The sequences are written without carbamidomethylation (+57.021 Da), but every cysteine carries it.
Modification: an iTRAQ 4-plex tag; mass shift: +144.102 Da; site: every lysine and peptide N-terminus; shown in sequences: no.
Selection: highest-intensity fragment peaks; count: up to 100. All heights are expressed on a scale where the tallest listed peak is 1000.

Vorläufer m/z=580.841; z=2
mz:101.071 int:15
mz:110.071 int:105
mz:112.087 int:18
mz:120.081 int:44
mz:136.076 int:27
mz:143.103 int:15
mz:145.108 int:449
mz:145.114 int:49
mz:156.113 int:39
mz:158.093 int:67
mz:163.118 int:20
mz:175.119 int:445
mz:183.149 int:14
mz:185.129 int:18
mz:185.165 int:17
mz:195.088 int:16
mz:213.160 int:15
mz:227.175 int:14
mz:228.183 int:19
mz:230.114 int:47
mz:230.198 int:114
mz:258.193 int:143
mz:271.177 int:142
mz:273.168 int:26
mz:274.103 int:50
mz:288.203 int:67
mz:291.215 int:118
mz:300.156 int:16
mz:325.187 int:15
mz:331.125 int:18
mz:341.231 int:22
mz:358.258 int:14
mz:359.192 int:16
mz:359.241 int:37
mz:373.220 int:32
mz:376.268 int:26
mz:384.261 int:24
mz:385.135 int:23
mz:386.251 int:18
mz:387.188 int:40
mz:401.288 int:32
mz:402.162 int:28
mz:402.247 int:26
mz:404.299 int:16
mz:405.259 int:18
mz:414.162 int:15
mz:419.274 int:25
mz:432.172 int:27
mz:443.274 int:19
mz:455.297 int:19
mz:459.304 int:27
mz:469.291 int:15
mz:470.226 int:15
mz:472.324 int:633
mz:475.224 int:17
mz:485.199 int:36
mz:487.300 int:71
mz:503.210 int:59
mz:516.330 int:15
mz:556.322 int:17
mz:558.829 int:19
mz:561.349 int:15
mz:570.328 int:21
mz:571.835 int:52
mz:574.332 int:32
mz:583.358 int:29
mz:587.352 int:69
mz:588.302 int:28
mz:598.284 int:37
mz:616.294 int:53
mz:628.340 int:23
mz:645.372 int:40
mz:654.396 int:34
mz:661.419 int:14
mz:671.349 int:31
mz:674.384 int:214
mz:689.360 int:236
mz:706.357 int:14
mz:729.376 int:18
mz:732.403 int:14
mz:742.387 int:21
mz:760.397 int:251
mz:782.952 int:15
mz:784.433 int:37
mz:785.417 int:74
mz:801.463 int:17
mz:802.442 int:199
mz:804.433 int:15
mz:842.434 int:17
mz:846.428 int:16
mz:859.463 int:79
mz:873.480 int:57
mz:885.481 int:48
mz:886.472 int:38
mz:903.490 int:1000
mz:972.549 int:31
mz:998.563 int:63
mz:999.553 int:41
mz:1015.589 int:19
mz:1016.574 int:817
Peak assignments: y_1 +R (175.119) | y_2 +L (288.203) | y_4 +LA (472.324) | y_8 (903.490) | b_1 +L (258.193) | b_2 +T (359.241) | b_5 +ENS (689.360) | b_6 +L (802.442) | b_7 +A (873.480) | y_1-NH3 (158.093) | y_2-NH3 (271.177) | y_4-NH3 (455.297) | y_8-H2O (885.481) | b_2-H2O (341.231) | b_5-H2O (671.349) | b_6-H2O (784.433) | b_6-NH3 (785.417) | a_1 (230.198) | precursor-H2O^2 (571.835) | LA internal (185.129) | ENS internal (331.125) | TENS internal (432.172) | R-NH3 immonium (112.087) | whole tag (145.108)
Proposed peptide: LTENSLALR
Estimated probability: 0.65
Runners-up: LTENLSALR 0.10; another sequence or form 0.25
Precursor neutral mass: 1159.667 Da

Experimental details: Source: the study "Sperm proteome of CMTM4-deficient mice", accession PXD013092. The sample under study is from Mus musculus. Conditions of this sample: material: sperm; itraq mix: Cmtm4 knockout and wild type. Enzyme: trypsin. Instrument: Q Exactive.